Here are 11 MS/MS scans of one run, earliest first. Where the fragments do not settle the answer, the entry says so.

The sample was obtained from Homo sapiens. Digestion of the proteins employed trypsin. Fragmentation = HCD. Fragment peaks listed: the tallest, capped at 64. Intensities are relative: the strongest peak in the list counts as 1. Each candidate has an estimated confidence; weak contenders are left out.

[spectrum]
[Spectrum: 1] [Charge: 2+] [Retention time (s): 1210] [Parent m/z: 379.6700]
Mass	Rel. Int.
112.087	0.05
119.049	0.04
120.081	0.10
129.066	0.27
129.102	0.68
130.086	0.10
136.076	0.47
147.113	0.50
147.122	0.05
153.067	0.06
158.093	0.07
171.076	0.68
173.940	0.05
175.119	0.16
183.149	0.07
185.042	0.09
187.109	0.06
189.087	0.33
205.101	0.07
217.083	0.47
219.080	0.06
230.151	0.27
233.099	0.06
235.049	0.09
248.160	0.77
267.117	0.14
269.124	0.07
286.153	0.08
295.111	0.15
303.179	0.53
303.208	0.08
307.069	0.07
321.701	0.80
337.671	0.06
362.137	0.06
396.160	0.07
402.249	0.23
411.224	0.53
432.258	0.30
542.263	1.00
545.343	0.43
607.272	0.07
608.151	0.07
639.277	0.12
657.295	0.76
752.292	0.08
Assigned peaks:
  147.113 y(1)
  248.160 y(2)
  411.224 y(3)
  542.263 y(4)
  657.295 y(5)
  217.083 b(2)
  129.102 y(1)-H2O
  130.086 y(1)-NH3
  230.151 y(2)-H2O
  639.277 y(5)-H2O
  189.087 a(2)
  267.117 int MY-CO
  295.111 int MY
  396.160 int MYT
  136.076 Imm-Y
Candidates: {"TDMYTK": "90%"}

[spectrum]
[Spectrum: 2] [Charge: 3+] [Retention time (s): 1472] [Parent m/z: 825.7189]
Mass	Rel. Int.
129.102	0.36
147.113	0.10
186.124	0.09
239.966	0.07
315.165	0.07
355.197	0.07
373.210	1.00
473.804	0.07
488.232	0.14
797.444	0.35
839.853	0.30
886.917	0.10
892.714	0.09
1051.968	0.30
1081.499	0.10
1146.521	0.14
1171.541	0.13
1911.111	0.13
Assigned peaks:
  147.113 y(1)
  373.210 y(3)
  488.232 y(4)
  797.444 y(7)
  1171.541 y(11)
  886.917 y(16)^2
  186.124 b(2)
  315.165 b(3)
  839.853 b(16)^2
  1051.968 b(20)^2
  129.102 y(1)-H2O
  355.197 y(3)-H2O
Candidates: {"GKEGDSEKESEKSDGDPIVDPEK": "90%"}

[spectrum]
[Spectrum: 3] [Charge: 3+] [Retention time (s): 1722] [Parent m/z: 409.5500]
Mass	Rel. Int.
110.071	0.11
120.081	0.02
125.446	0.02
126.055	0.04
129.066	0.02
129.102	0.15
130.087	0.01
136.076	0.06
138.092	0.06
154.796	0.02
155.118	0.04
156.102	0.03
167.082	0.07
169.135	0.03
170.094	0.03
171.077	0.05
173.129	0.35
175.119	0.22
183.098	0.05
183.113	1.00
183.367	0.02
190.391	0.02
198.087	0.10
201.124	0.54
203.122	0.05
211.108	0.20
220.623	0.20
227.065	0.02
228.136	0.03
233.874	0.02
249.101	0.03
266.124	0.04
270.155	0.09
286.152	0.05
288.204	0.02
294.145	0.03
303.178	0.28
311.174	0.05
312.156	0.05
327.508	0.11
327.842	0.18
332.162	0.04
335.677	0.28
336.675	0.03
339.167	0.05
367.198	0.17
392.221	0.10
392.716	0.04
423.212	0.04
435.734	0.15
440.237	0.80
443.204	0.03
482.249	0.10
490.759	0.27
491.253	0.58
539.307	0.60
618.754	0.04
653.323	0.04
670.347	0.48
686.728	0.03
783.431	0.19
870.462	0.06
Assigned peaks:
  175.119 y(1)
  303.178 y(2)
  440.237 y(3)
  220.623 y(3)^2
  539.307 y(4)
  270.155 y(4)^2
  670.347 y(5)
  335.677 y(5)^2
  783.431 y(6)
  392.221 y(6)^2
  870.462 y(7)
  435.734 y(7)^2
  228.136 b(2)
  286.152 y(2)-NH3
  423.212 y(3)-NH3
  653.323 y(5)-NH3
  491.253 y(8)-H2O^2
  211.108 b(2)-NH3
  339.167 b(3)-H2O
  173.129 int SL-CO
  183.113 int SL-H2O
  201.124 int SL
  266.124 int HQ
  332.162 int SLM
  110.071 Imm-H
Candidates: {"QVQ[Deamidated]SLMVHQR": "75%", "Q[Deamidated]VQSLMVHQR": "25%"}

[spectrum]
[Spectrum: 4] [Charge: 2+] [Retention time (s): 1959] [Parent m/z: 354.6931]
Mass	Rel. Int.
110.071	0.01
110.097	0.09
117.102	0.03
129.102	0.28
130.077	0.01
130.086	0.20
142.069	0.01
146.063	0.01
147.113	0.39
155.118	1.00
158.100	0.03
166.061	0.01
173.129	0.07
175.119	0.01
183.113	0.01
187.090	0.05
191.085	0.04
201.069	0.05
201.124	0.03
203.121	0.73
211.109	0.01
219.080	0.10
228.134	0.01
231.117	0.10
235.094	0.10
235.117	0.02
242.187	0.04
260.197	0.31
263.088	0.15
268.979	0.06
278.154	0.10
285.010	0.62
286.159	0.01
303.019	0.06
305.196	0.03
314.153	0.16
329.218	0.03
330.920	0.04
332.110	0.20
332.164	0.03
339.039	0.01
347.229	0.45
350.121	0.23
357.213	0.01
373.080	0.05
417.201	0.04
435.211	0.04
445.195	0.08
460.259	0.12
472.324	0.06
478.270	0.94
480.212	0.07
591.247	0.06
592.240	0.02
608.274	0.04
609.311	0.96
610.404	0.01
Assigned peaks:
  147.113 y(1)
  260.197 y(2)
  347.229 y(3)
  478.270 y(4)
  609.311 y(5)
  231.117 b(2)
  129.102 y(1)-H2O
  130.086 y(1)-NH3
  242.187 y(2)-H2O
  329.218 y(3)-H2O
  460.259 y(4)-H2O
  203.121 a(2)
  173.129 int SL-CO
  183.113 int SL-H2O
  191.085 int MS-CO
  201.069 int MS-H2O
  201.124 int SL
  219.080 int MS
  235.094 int MM-CO
  263.088 int MM
  314.153 int MSL-H2O
  332.110 int MMS-H2O
  332.164 int MSL
  350.121 int MMS
Candidates: {"VMMSLK": "99%"}

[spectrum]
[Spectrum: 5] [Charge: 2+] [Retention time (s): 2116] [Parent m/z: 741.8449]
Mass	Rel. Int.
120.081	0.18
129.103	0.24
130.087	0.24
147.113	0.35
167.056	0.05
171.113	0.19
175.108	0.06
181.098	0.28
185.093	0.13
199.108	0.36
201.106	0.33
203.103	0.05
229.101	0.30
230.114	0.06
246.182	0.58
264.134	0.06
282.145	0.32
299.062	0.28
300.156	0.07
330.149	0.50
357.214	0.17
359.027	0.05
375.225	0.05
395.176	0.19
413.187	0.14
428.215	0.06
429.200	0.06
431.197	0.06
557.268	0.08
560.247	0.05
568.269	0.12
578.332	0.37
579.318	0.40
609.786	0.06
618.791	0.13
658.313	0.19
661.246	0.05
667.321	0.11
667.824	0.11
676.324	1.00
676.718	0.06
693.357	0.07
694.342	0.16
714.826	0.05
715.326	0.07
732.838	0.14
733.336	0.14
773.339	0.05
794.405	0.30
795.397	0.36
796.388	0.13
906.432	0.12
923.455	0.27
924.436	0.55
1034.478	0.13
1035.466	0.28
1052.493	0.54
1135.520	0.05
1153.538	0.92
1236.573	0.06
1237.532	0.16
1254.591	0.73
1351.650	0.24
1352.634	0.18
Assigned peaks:
  147.113 y(1)
  246.182 y(2)
  375.225 y(3)
  579.318 y(5)
  694.342 y(6)
  795.397 y(7)
  924.436 y(8)
  1052.493 y(9)
  1153.538 y(10)
  1254.591 y(11)
  1351.650 y(12)
  676.324 y(12)^2
  229.101 b(2)
  330.149 b(3)
  431.197 b(4)
  129.103 y(1)-H2O
  130.087 y(1)-NH3
  357.214 y(3)-H2O
  1034.478 y(9)-H2O
  1035.466 y(9)-NH3
  1135.520 y(10)-H2O
  568.269 y(10)-H2O^2
  1236.573 y(11)-H2O
  618.791 y(11)-H2O^2
  667.321 y(12)-H2O^2
  413.187 b(4)-H2O
  201.106 a(2)
  732.838 precursor-H2O^2
  733.336 precursor-NH3^2
  171.113 int PT-CO
  175.108 int TT-CO
  181.098 int PT-H2O
  185.093 int TT-H2O
  199.108 int PT
  203.103 int TT
  230.114 int TQ
  282.145 int PTT-H2O
  300.156 int PTT
  428.215 int PTTQ
  120.081 Imm-F
  667.824 y(12)-H2O^2 iso1
Candidates: {"MPTTQETDGFQ[Deamidated]VK": "99%"}

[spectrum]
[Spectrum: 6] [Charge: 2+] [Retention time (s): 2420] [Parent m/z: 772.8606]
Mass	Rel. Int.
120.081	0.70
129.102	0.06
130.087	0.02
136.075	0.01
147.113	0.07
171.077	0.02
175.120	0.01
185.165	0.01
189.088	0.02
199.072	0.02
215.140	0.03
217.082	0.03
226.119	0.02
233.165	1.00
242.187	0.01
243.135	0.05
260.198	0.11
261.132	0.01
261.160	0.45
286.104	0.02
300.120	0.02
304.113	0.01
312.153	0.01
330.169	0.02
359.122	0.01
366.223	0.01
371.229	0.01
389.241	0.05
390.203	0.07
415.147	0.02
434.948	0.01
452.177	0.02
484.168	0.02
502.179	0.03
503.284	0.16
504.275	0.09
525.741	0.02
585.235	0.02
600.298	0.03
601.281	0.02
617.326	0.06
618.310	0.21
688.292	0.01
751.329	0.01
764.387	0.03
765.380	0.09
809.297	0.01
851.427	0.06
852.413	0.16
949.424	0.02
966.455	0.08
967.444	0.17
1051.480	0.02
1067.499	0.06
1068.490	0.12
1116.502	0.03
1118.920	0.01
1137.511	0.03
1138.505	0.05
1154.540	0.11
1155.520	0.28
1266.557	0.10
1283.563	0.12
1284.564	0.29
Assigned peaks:
  147.113 y(1)
  260.198 y(2)
  389.241 y(3)
  503.284 y(4)
  618.310 y(5)
  765.380 y(6)
  852.413 y(7)
  967.444 y(8)
  1068.490 y(9)
  1155.520 y(10)
  1284.564 y(11)
  261.160 b(2)
  390.203 b(3)
  129.102 y(1)-H2O
  130.087 y(1)-NH3
  242.187 y(2)-H2O
  371.229 y(3)-H2O
  600.298 y(5)-H2O
  601.281 y(5)-NH3
  949.424 y(8)-H2O
  525.741 y(9)-H2O^2
  1137.511 y(10)-H2O
  1266.557 y(11)-H2O
  233.165 a(2)
  171.077 int ST-H2O
  189.088 int ST
  199.072 int ES-H2O
  215.140 int LE-CO
  217.082 int ES
  243.135 int LE
  286.104 int STD-H2O
  304.113 int STD
  330.169 int LES
  359.122 int N[Deamidated]NE
  120.081 Imm-F
Candidates: {"FLESTDSFN[Deamidated]NELK": "70%", "FLESTDSFNN[Deamidated]ELK": "30%"}

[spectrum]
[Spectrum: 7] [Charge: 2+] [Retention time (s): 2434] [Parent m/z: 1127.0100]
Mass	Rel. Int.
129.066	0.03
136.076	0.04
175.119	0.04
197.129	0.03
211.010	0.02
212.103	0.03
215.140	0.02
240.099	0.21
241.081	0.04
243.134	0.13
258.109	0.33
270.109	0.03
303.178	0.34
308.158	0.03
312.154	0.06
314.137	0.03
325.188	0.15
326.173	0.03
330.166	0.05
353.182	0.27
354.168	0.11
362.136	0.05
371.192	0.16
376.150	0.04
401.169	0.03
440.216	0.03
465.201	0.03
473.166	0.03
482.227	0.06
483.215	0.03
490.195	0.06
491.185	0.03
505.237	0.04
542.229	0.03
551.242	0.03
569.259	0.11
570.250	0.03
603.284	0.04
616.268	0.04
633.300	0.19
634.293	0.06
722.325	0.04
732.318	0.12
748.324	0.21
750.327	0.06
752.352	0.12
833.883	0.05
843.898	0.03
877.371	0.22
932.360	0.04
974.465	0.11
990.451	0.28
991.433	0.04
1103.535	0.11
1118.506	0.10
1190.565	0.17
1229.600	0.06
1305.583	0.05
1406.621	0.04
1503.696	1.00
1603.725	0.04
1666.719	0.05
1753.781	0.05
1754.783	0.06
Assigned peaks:
  175.119 y(1)
  303.178 y(2)
  505.237 y(4)
  633.300 y(5)
  748.324 y(6)
  877.371 y(7)
  990.451 y(8)
  1103.535 y(9)
  1190.565 y(10)
  1305.583 y(11)
  1503.696 y(13)
  752.352 y(13)^2
  833.883 y(14)^2
  1753.781 y(15)
  258.109 b(2)
  371.192 b(3)
  750.327 b(6)
  616.268 y(5)-NH3
  240.099 b(2)-H2O
  241.081 b(2)-NH3
  353.182 b(3)-H2O
  354.168 b(3)-NH3
  482.227 b(4)-H2O
  569.259 b(5)-H2O
  732.318 b(6)-H2O
  1118.506 precursor-NH3^2
  215.140 int IE-CO
  243.134 int IE
  312.154 int IES-H2O
  314.137 int PTD
  330.166 int IES
  401.169 int PTDS
  136.076 Imm-Y
  1754.783 y(15) iso1
Candidates: {"Q[Deamidated]QIESYPTDSILEDQSDQR": "55%", "QQ[Deamidated]IESYPTDSILEDQSDQR": "40%"}

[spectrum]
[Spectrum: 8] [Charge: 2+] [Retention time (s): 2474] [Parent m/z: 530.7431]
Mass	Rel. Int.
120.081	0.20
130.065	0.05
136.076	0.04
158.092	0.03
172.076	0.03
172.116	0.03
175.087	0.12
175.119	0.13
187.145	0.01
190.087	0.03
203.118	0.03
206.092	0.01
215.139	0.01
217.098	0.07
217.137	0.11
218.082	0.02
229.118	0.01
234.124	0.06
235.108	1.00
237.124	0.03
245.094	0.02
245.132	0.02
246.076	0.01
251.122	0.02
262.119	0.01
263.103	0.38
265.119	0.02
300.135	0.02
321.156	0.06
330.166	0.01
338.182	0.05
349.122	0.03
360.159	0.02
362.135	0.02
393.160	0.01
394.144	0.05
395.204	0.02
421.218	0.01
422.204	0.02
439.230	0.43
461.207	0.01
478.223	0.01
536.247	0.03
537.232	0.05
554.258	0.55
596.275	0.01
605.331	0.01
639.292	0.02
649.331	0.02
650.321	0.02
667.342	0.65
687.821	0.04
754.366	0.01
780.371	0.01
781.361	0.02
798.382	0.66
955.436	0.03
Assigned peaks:
  175.119 y(1)
  338.182 y(2)
  439.230 y(3)
  554.258 y(4)
  667.342 y(5)
  798.382 y(6)
  263.103 b(2)
  394.144 b(3)
  158.092 y(1)-NH3
  321.156 y(2)-NH3
  421.218 y(3)-H2O
  422.204 y(3)-NH3
  536.247 y(4)-H2O
  537.232 y(4)-NH3
  649.331 y(5)-H2O
  650.321 y(5)-NH3
  780.371 y(6)-H2O
  781.361 y(6)-NH3
  245.094 b(2)-H2O
  246.076 b(2)-NH3
  235.108 a(2)
  217.137 int MI-CO
  229.118 int ID
  237.124 int TY-CO
  245.132 int MI
  265.119 int TY
  330.166 int IDT
  360.159 int MID
  461.207 int MIDT
  120.081 Imm-F
  136.076 Imm-Y
Candidates: {"N[Deamidated]FMIDTYR": "99%"}

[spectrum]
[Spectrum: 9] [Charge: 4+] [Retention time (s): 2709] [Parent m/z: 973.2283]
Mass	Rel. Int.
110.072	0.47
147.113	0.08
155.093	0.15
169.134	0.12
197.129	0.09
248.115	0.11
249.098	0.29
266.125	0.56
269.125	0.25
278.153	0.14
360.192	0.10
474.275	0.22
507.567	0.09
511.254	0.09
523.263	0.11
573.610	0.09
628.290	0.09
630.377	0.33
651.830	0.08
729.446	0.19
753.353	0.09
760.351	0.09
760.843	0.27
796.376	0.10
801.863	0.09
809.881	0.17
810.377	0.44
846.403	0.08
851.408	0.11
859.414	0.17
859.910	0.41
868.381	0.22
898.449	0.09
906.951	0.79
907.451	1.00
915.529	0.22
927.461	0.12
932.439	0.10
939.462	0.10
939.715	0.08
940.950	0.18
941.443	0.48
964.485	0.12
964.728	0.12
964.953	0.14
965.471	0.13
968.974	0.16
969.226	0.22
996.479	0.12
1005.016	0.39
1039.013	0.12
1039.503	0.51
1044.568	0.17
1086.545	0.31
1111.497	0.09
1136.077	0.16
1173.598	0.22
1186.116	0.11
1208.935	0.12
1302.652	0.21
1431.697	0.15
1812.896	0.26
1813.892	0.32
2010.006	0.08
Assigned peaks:
  147.113 y(1)
  278.153 y(2)
  474.275 y(4)
  630.377 y(5)
  729.446 y(6)
  915.529 y(7)
  1044.568 y(8)
  1302.652 y(10)
  651.830 y(10)^2
  1431.697 y(11)
  1812.896 y(15)
  906.951 y(15)^2
  1005.016 y(17)^2
  1086.545 y(18)^2
  1136.077 y(19)^2
  965.471 y(25)^3
  1208.935 y(32)^3
  266.125 b(2)
  523.263 b(5)
  753.353 b(7)
  868.381 b(8)
  996.479 b(9)
  1111.497 b(10)
  760.843 b(14)^2
  507.567 b(14)^3
  810.377 b(15)^2
  859.910 b(16)^2
  573.610 b(16)^3
  941.443 b(17)^2
  1039.503 b(19)^2
  360.192 y(3)-NH3
  248.115 b(2)-H2O
  249.098 b(2)-NH3
  801.863 b(15)-NH3^2
  932.439 b(17)-H2O^2
  968.974 precursor-NH3^4
  169.134 int PV-CO
  197.129 int PV
  269.125 int PGN
  511.254 int PGNLE
  110.072 Imm-H
  907.451 y(15)^2 iso1
  969.226 precursor-NH3^4 iso1
  1813.892 y(15) iso1
Candidates: {"HQGTVTEDKN[Deamidated]NASHVVYPVPGNLEEEEWVRPVMK": "80%", "HQGTVTEDKNN[Deamidated]ASHVVYPVPGNLEEEEWVRPVMK": "20%"}

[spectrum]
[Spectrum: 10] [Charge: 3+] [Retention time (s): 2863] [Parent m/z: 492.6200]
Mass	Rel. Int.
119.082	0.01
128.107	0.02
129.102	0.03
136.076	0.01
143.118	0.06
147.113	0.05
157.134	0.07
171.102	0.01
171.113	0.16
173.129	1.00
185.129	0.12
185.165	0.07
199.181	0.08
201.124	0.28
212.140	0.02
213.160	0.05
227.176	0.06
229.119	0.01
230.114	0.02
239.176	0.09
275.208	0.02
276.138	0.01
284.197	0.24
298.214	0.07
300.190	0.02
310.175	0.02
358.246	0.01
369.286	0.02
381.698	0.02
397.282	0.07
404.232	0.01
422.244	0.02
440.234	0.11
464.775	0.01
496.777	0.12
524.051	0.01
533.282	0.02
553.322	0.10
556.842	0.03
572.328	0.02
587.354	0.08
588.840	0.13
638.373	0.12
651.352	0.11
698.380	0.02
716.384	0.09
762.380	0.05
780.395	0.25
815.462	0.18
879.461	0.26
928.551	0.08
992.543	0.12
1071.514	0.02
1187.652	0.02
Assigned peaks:
  147.113 y(1)
  275.208 y(2)
  422.244 y(3)
  651.352 y(5)
  780.395 y(6)
  879.461 y(7)
  440.234 y(7)^2
  992.543 y(8)
  496.777 y(8)^2
  553.322 y(9)^2
  588.840 y(10)^2
  638.373 y(11)^2
  201.124 b(2)
  300.190 b(3)
  129.102 y(1)-H2O
  358.246 y(3)-CH4SO
  404.232 y(3)-H2O
  533.282 y(4)-NH3
  587.354 y(5)-CH4SO
  762.380 y(6)-H2O
  381.698 y(6)-H2O^2
  815.462 y(7)-CH4SO
  928.551 y(8)-CH4SO
  464.775 y(8)-CH4SO^2
  556.842 y(10)-CH4SO^2
  173.129 a(2)
  143.118 int VA-CO
  157.134 int AL-CO
  171.113 int VA
  185.129 int AL
  185.165 int LV-CO
  199.181 int LL-CO
  213.160 int LV
  227.176 int LL
  229.119 int VE
  230.114 int TQ
  276.138 int M[Oxidation]K
  284.197 int LVA
  298.214 int ALL
  397.282 int LVAL
Candidates: {"SLVALLVETQM[Oxidation]KK": "90%"}

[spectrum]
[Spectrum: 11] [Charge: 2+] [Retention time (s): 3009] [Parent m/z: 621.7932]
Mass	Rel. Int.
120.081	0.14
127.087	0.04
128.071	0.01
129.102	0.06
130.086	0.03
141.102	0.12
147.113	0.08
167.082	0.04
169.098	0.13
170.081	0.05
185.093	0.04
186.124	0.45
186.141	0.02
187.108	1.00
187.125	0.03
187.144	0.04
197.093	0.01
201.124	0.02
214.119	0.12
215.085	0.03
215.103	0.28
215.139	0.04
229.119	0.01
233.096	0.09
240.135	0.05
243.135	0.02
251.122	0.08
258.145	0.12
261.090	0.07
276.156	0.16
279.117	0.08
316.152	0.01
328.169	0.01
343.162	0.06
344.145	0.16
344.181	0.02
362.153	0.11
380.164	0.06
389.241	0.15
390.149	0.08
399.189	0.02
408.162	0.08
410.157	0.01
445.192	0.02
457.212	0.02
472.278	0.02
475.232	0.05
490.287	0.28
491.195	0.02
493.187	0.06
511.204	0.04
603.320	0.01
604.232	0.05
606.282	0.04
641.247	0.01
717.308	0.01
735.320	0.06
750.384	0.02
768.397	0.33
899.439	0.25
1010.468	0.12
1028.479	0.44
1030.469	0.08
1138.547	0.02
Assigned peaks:
  147.113 y(1)
  276.156 y(2)
  389.241 y(3)
  490.287 y(4)
  768.397 y(6)
  899.439 y(7)
  1028.479 y(8)
  215.103 b(2)
  344.145 b(3)
  129.102 y(1)-H2O
  130.086 y(1)-NH3
  258.145 y(2)-H2O
  472.278 y(4)-H2O
  603.320 y(5)-H2O
  750.384 y(6)-H2O
  1010.468 y(8)-H2O
  197.093 b(2)-H2O
  187.108 a(2)
  316.152 a(3)
  187.144 int TI-CO
  201.124 int VE-CO
  215.085 int MT-H2O
  215.139 int TI
  229.119 int VE
  233.096 int MT
  243.135 int IE
  251.122 int MF-CO
  261.090 int EM
  279.117 int MF
  344.181 int TIE
  362.153 int FMT-H2O
  380.164 int FMT
  390.149 int EMF-H2O
  408.162 int EMF
  410.157 int MFM
  511.204 int MFMT
  120.081 Imm-F
Candidates: {"N[Deamidated]VEMFMTIEK": "99%"}